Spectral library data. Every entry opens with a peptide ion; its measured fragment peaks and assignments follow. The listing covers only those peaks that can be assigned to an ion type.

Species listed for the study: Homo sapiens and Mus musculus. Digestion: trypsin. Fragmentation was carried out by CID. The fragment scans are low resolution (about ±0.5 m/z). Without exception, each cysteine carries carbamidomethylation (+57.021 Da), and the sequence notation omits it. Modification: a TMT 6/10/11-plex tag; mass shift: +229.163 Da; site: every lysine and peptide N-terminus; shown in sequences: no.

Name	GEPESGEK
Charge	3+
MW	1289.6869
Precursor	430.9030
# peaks
[281.7, 8] y3 2+
[325.2, 29] y4 2+
[365.3, 15] b5 2+
[376.1, 30] y1
[377.3, 5] y1 isotope
[384.7, 16] b6-H2O 2+
[416.3, 15] b2
[424.9, 100] p-H2O 3+
[449.3, 9] b7-H2O 2+
[458.2, 38] b7 2+
[505.2, 13] y2
[506.3, 4] y2 isotope
[562.2, 11] y3
[563.4, 3] y3 isotope
[642.2, 29] b4
[643.2, 6] b4 isotope
[649.5, 6] y4
[729.3, 9] b5
[730.4, 3] b5 isotope
[786.3, 4] b6
Est. probability: 98%

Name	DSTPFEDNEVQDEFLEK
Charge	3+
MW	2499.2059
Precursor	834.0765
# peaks
[376.1, 52] y1
[487.3, 20] y2-H2O
[505.2, 80] y2 or a3
[533.1, 38] b3
[618.1, 35] y3
[618.9, 27] y8 2+
[633.0, 28] b9 2+
[682.4, 19] b10 2+
[765.5, 48] y4
[777.4, 29] b5
[868.4, 28] b13 2+
[942.1, 90] b14 2+
[998.9, 100] b15 2+
[1137.4, 36] y7
[1138.5, 19] y7 isotope
Est. probability: 99%